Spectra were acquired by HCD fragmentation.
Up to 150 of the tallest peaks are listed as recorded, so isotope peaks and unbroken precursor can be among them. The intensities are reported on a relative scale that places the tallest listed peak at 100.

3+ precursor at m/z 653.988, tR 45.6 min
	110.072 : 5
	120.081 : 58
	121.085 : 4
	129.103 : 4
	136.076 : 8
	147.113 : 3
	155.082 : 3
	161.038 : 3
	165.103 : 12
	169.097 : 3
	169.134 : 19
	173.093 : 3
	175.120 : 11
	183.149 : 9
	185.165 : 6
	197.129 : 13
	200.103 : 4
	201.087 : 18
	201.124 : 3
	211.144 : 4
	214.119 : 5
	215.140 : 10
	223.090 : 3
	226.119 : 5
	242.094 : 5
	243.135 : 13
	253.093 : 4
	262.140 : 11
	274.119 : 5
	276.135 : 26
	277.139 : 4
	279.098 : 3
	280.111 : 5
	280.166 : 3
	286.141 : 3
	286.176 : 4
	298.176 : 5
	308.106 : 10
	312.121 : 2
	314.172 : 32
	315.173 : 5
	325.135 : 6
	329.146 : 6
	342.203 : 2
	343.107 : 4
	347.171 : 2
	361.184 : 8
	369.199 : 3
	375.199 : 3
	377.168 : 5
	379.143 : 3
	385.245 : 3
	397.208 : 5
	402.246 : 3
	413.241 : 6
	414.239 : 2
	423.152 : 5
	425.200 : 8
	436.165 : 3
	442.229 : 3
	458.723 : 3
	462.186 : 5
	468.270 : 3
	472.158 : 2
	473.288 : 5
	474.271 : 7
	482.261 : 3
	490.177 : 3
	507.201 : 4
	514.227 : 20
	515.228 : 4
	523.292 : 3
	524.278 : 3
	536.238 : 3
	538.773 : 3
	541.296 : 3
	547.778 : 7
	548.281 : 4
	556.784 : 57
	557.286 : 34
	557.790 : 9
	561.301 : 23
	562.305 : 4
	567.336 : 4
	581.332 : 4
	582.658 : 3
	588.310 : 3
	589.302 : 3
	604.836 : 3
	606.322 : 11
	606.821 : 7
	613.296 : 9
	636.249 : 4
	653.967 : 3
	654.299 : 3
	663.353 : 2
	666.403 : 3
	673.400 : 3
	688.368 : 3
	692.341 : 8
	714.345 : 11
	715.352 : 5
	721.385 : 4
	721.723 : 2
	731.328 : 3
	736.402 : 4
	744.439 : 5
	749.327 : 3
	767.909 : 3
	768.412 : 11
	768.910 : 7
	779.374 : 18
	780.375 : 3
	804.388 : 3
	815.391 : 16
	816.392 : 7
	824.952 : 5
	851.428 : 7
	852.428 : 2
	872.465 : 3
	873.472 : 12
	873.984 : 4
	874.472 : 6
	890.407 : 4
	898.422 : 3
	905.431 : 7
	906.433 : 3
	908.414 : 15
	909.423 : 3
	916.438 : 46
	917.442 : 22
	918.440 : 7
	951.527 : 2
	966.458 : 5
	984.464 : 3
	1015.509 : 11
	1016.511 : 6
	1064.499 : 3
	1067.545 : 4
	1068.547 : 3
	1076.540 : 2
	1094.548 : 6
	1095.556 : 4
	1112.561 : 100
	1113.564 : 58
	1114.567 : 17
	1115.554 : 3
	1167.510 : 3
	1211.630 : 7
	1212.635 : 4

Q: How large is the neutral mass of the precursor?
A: Result 1958.942 Da; calc: (m/z − 1.00728) × 3.

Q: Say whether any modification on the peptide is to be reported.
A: Yes, this peptide carries carbamidomethylation on C1.

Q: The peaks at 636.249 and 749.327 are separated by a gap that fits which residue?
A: A difference of 113.078 is observed; it matches leucine or isoleucine (L/I), residue mass 113.084.

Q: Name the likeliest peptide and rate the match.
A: C(+57.02)FQAEIVPVTTTVHDDK (99%)

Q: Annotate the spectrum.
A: 147.113: y1; 262.140: y2; 377.168: y3; 514.227: y4; 613.296: y5; 714.345: y6; 815.391: y7; 916.438: y8; 458.723: y8++; 1015.509: y9; 1112.561: y10; 556.784: y10++; 1211.630: y11; 606.322: y11++; 308.106: b2; 436.165: b3; 507.201: b4; 636.249: b5; 749.327: b6; 129.103: y1-H2O; 898.422: y8-H2O; 1094.548: y10-H2O; 547.778: y10-H2O++; 490.177: b4-NH3; 280.111: a2; 169.134: int(VP-CO); 173.093: int(AE-CO); 197.129: int(VP); 200.103: int(QA); 201.087: int(AE); 201.124: int(VT); 215.140: int(EI-CO); 243.135: int(EI); 253.093: int(HD); 276.135: int(FQ); 280.166: int(PVT-H2O); 298.176: int(PVT); 314.172: int(AEI); 329.146: int(QAE); 342.203: int(EIV); 347.171: int(FQA); 413.241: int(AEIV); 442.229: int(QAEI); 110.072: Imm-H; 120.081: Imm-F; 121.085: Imm-F isotope; 277.139: int(FQ) isotope; 315.173: int(AEI) isotope; 515.228: y4 isotope; 548.281: y10-H2O++ isotope; 557.286: y10++ isotope; 557.790: y10++ 2nd isotope; 606.821: y11++ isotope; 715.352: y6 isotope; 816.392: y7 isotope; 917.442: y8 isotope; 918.440: y8 2nd isotope; 1016.511: y9 isotope; 1095.556: y10-H2O isotope; 1113.564: y10 isotope; 1114.567: y10 2nd isotope; 1212.635: y11 isotope

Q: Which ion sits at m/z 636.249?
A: m/z 636.249 is labelled b5, which refers to the first 5 residues (CFQAE), charge 1+.

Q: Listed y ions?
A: y1, y2, y3, y4, y5, y6, y7, y8, y9, y10 and y11.

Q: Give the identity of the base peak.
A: m/z 1112.561, ion y10, the last 10 residues (PVTTTVHDDK), charge 1+.